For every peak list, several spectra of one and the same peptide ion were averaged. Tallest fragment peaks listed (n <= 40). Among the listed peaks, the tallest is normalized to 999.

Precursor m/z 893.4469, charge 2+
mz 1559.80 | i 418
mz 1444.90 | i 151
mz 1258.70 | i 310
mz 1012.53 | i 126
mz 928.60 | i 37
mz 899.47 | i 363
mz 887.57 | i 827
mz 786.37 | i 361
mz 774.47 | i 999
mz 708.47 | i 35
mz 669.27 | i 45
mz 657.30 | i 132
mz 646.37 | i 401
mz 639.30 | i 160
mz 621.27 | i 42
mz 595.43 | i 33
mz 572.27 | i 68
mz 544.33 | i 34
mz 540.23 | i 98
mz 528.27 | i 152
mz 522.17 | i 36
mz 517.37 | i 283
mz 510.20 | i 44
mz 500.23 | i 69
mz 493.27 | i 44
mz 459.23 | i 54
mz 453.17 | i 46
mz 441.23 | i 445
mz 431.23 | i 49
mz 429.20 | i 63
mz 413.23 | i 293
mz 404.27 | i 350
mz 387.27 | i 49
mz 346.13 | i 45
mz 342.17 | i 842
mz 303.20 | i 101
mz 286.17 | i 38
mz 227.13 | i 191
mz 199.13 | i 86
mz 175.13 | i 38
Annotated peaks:
  175.13 y(1)
  303.20 y(2)
  404.27 y(3)
  517.37 y(4)
  646.37 y(5)
  774.47 y(6)
  887.57 y(7)
  1258.70 y(10)
  1444.90 y(12)
  1559.80 y(13)
  227.13 b(2)
  342.17 b(3)
  441.23 b(4)
  528.27 b(5)
  657.30 b(6)
  786.37 b(7)
  899.47 b(8)
  1012.53 b(9)
  286.17 y(2)-NH3
  387.27 y(3)-NH3
  510.20 b(5)-H2O
  639.30 b(6)-H2O
  199.13 a(2)
  413.23 a(4)
What it could be:
* PEDVSEELIQEITQR | very high, 99%
PTMs: none
Residues the ladder does not order: P1-E2

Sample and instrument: Sample source (organism): Rattus norvegicus. Fragmentation by CID. Fragment tolerance: 0.5 m/z.